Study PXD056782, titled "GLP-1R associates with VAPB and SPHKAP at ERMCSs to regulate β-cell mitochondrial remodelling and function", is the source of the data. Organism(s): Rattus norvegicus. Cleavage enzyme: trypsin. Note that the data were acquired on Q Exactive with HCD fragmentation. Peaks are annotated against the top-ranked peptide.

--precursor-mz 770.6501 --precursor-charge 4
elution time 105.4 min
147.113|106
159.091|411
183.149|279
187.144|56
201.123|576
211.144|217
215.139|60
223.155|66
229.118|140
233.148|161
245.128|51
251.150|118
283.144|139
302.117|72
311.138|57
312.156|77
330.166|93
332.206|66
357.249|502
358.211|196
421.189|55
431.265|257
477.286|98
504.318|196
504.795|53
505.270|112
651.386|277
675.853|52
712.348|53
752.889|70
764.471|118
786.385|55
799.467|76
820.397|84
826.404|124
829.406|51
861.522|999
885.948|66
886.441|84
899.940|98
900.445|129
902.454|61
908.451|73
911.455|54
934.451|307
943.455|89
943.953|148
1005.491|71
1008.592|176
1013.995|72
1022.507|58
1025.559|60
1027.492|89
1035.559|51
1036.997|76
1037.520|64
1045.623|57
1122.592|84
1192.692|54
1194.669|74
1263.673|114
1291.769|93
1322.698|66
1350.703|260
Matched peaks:
147.11 y1 +K
357.25 y3 +PI
504.32 y4 +F
651.39 y5 +F
764.47 y6 +I
861.52 y7 +P
431.27 y7++
1008.59 y8 +F
504.80 y8++
1194.67 y9 +W
229.12 b2 +DI
330.17 b3 +T
799.47 b7
1025.56 b9 +PE
1263.67 b11 +TH
1350.70 b12 +S
675.85 b12++
752.89 b14++ +PG
826.40 b15++ +M(+15.99)
899.94 b16++ +F
943.46 b17++ +S
908.45 b23+++
900.45 y15-NH3++
312.16 b3-H2O
934.45 b17-H2O++
1027.49 b18-H2O++
201.12 a2
1322.70 a12
183.15 internal PI-CO
187.14 internal IT-CO
211.14 internal PI
215.14 internal IT
245.13 internal FP
302.12 internal PGM(+15.99)
358.21 internal FPI
421.19 internal FSW
159.09 immonium W
943.95 b17++ isotope
Peptide: DITLSIRPETHSPGM(+15.99)FSWFPIFFPIK
ID confidence: 99%
Precursor mass error: +1.2 ppm | Matched intensity: 77% | Protein: Protein arginine N-methyltransferase 5 (Prmt5, A6KGU5) | Protein positions: 562-587 | Protein's organism: Rattus norvegicus | Neutral mass: 3078.571 Da | Residues the ladder does not order: D1-I2, L4-R7, P8-E9, T10-H11, P13-G14, P24-I25